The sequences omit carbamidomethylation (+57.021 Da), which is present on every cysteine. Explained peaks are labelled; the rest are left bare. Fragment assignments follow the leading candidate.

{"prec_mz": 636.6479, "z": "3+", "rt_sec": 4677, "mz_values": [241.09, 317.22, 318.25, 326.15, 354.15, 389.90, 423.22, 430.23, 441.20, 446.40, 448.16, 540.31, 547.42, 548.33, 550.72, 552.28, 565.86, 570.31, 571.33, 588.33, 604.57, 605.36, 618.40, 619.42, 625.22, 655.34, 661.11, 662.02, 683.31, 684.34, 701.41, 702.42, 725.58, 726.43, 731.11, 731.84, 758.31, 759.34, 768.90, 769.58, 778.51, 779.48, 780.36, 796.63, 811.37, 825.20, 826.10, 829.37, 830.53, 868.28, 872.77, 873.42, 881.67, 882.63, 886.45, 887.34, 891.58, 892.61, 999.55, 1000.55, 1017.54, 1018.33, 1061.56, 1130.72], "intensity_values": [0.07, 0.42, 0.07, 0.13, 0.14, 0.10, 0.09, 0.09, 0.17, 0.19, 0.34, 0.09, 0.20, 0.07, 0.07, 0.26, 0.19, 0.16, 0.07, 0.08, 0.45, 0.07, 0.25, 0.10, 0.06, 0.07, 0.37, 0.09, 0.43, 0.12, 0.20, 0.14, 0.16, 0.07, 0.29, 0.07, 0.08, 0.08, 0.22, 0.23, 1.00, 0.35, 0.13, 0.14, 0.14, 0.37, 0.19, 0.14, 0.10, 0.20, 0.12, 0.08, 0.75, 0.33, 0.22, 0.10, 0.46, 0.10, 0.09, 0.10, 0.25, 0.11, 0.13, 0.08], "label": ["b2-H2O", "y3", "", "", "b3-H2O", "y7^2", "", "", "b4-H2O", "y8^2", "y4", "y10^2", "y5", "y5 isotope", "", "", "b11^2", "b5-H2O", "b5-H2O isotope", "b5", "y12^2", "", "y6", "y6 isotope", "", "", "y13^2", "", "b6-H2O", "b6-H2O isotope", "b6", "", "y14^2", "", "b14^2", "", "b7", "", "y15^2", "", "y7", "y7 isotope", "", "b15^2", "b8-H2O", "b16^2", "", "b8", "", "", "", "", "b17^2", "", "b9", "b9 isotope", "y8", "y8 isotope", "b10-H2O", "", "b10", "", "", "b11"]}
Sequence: EEISEIGAGMICAVMGLK
Match confidence: firm
Formula: C80H138N20O27S3
Calculated monoisotopic mass: 1906.9202 Da
Precursor mass error: +0.9 ppm
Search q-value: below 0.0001
Observed mass: 1906.922 Da

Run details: Source organism: Cutibacterium granulosum DSM 20700. The protease used was trypsin. The fragmentation method was CID, and the measurements were made on Orbitrap Fusion Lumos. MS2 resolution: low (0.5 m/z tolerance).